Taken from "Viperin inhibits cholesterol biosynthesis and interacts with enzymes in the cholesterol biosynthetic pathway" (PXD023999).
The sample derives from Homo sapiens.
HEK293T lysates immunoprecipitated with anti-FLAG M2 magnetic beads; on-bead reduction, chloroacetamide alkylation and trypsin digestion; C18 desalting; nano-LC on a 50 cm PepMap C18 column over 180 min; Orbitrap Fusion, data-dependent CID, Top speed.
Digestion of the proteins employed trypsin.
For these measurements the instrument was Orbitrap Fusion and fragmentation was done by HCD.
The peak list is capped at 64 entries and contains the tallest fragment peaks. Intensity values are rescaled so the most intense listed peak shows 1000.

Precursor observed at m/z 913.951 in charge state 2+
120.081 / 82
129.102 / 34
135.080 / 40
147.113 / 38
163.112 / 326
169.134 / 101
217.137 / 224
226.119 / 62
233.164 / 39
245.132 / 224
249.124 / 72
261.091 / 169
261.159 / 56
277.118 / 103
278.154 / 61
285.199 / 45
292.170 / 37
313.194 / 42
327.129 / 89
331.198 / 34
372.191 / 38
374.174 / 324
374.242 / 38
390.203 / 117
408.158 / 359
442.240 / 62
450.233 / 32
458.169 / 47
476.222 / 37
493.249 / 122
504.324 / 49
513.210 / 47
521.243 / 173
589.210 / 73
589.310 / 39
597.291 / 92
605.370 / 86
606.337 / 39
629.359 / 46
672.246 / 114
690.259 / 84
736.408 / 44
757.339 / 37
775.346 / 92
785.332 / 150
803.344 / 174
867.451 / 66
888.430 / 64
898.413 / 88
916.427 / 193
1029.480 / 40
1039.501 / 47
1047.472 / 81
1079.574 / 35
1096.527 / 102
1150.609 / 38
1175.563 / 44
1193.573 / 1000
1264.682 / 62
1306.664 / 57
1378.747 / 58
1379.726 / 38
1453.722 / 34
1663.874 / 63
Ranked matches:
- IMEFLPGGDMMTLLMK - confident, 99%
Modifications: none
Theoretical neutral mass: 1825.8850 Da
Backbone bonds with an ion: 12 of 15
Observed mass: 1825.887 Da
Specificity: one end was not made by the enzyme
Stretches of unproven order: I1-M2, G8-D9
Fragment ions: 120.081 -> immonium F | 129.102 -> y1-H2O | 147.113 -> y1 | 217.137 -> a2 | 233.164 -> internal FL-CO | 245.132 -> b2 | 249.124 -> internal EF-CO | 261.091 -> internal ME | 261.159 -> internal FL | 277.118 -> internal EF | 278.154 -> y2 | 327.129 -> internal PGGD | 372.191 -> internal EFL-H2O | 374.174 -> b3 | 390.203 -> internal EFL | 408.158 -> internal MEF | 458.169 -> internal PGGDM | 493.249 -> a4 | 504.324 -> y4 | 521.243 -> b4 | 589.210 -> internal PGGDMM | 597.291 -> y11²⁺ | 605.370 -> y5 | 736.408 -> y6 | 867.451 -> y7 | 1039.501 -> y9 | 1096.527 -> y10 | 1175.563 -> y11-H2O | 1193.573 -> y11 | 1306.664 -> y12 | 1453.722 -> y13